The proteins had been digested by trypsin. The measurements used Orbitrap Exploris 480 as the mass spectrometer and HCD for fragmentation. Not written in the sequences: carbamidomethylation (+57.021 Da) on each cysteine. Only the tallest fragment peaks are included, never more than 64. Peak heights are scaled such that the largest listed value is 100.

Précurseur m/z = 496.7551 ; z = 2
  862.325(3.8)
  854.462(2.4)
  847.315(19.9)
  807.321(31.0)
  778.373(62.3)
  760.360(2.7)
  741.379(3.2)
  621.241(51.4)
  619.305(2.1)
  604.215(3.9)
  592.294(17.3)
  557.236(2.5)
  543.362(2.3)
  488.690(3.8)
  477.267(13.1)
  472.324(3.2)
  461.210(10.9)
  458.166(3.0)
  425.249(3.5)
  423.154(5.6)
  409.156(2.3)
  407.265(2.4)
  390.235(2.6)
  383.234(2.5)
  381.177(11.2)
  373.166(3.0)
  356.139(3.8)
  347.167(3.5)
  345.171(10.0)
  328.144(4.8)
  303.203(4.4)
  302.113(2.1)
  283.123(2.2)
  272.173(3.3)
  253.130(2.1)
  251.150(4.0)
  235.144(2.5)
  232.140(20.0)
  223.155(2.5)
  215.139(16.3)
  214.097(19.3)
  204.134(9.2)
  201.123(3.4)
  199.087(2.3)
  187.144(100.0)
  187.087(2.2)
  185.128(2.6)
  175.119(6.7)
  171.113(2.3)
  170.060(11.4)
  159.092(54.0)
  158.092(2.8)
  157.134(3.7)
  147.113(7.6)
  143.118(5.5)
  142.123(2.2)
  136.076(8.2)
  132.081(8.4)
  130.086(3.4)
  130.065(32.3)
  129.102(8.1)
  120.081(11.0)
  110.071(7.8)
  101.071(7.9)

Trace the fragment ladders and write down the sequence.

The precursor has m/z 496.7551 and charge 2+, which gives a neutral mass of 991.496 Da.

In the y series, reading runs from the C-terminus and begins at water plus a proton (19.018):
y1 147.113: +128.095 = K
y2 204.134: +57.021 = G
y3 303.203: +99.069 = V
y4 390.235: +87.032 = S
y5 477.267: +87.032 = S
y6 592.294: +115.027 = D
y7 778.373: +186.079 = W
What remains between the final y ion and the whole peptide (MH+)? 214.13 = a gap that may be L/I + T (this step gives no order)

Together the steps give <gap 214.13>WDSSVGK, with each open stretch written as its mass.

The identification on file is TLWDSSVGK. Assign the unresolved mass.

Gap 214.13 -> TL (214.132)
The whole peptide comes to 991.497 Da, against 991.496 measured.

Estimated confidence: 0.99
Marked peaks: {"y1": 147.11, "y2": 204.13, "y3": 303.20, "y4": 390.24, "y5": 477.27, "y6": 592.29, "y7": 778.37, "b2": 215.14, "y1-H2O": 129.10, "y1-NH3": 130.09, "y7-H2O": 760.36, "y7-NH3(2+)": 381.18, "a2": 187.14, "int(WD)": 302.11, "imm(W)": 159.09}
Likely interfering peptide: WWCNDGR, charge 2, m/z 497.20; its peaks: y1 175.12, y2 232.14, y3 347.17, b2 373.17, y4 461.21, y5 621.24, y6 807.32